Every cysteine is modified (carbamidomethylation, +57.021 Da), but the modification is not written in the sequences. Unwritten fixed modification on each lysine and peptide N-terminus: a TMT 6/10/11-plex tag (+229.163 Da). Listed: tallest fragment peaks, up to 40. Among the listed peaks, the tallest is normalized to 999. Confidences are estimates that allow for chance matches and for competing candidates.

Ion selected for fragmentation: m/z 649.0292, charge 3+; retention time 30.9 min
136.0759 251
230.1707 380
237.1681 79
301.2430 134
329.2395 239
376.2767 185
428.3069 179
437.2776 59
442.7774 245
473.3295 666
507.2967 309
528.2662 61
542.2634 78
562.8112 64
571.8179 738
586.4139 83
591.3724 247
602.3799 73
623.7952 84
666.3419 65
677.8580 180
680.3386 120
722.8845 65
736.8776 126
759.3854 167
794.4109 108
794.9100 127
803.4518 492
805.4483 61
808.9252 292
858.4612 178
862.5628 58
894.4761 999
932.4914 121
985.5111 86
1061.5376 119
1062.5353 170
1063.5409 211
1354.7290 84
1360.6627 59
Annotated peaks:
| m/z | ion |
|---|---|
| 376.2767 | y_1 |
| 473.3295 | y_2 |
| 237.1681 | y_2^2 |
| 586.4139 | y_3 |
| 862.5628 | y_5 |
| 507.2967 | y_6^2 |
| 571.8179 | y_7^2 |
| 677.8580 | y_9^2 |
| 759.3854 | y_10^2 |
| 808.9252 | y_11^2 |
| 329.2395 | b_1 |
| 428.3069 | b_2 |
| 591.3724 | b_3 |
| 803.4518 | b_5 |
| 932.4914 | b_6 |
| 562.8112 | y_7-18^2 |
| 301.2430 | a_1 |
| 136.0759 | immonium Y |
| 230.1707 | tag ion |
Assignment: VVYPDEEYLLPK and a sodium ion in place of a proton (+21.982 Da), position not fixed by the fragments - 0.90
Source protein: Apple domain-containing protein (CHLRE_09g397660v5, A0A2K3DER4); Species: Chlamydomonas reinhardtii

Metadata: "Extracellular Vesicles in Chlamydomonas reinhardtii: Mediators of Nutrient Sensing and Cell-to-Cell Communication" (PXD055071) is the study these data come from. The sample originates from Chlamydomonas reinhardtii. Experimental condition: material: extracellular vesicles from culture medium. For digestion, trypsin was used. Tandem mass spectra were obtained on Orbitrap Fusion by means of HCD fragmentation.